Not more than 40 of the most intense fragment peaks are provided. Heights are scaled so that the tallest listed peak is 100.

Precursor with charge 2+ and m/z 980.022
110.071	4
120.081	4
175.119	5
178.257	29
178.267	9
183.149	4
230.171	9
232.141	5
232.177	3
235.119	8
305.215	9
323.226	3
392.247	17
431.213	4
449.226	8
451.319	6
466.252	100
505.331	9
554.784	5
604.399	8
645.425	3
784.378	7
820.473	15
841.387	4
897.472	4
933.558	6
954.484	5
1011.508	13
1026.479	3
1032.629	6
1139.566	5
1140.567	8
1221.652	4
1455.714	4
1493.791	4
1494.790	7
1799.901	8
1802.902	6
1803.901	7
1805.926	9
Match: (+304.21)-SIVTDLVSQMDPHGR
Est. probability: 0.99
Modified residues: a TMTpro tag on the N-terminus; Measured neutral mass: 1958.029 Da; Order not fixed by the main ion series: T4-D5, S8-D11, P12-H13
Assigned peaks:
y1	175.119
y2	232.141
y4	466.252
y9	1026.479
y10	1139.566
b1	392.247
b2	505.331
b3	604.399
b5	820.473
b6	933.558
b7	1032.629
b11	1493.791
y4-NH3	449.226
internal PH	235.119
imm. H	110.071
tag ion	305.215

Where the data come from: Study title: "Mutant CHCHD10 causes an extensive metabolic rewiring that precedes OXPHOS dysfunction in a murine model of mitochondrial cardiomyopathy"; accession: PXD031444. Species: Mus musculus. Conditions of this sample: material: heart. Digestion protease: trypsin. Instrument: Orbitrap Fusion Lumos; fragmentation: HCD.